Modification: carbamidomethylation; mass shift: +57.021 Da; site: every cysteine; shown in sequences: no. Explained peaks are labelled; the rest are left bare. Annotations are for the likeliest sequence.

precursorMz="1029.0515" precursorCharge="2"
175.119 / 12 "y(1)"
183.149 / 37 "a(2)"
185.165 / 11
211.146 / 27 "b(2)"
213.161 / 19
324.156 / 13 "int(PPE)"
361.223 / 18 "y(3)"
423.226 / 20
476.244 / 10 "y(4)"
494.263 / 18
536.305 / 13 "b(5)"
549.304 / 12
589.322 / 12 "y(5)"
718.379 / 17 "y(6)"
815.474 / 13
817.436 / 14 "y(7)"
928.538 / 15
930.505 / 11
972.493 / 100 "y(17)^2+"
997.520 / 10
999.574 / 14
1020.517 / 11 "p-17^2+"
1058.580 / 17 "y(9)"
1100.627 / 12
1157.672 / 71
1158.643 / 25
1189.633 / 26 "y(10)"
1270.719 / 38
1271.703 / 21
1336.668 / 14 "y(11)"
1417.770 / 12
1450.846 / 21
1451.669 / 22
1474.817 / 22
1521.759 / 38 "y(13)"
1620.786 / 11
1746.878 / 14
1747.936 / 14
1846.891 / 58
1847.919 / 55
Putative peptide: LPPEVANFMQLVELDVSR (prob. 0.99)
Mods: none; Calculated mass: 2056.0663 Da; Mass error: +10.8 ppm; Backbone bonds with an ion: 12 of 17; Organism: Homo sapiens; Neutral mass: 2056.088 Da; Residues the ladder does not order: P3-V5, A6-N7, Q10-L11, V16-S17

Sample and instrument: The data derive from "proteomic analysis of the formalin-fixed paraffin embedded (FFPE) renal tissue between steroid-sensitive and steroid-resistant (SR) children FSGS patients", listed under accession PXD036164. Organism: Homo sapiens. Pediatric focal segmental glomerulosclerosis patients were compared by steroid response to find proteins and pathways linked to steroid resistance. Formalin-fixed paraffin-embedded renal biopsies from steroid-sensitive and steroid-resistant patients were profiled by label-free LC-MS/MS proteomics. Conditions of this sample: material: kidney biopsy, formalin-fixed paraffin-embedded; clinical group: focal segmental glomerulosclerosis (children). Protein cleavage by trypsin. Recorded with HCD fragmentation (instrument: Q Exactive HF).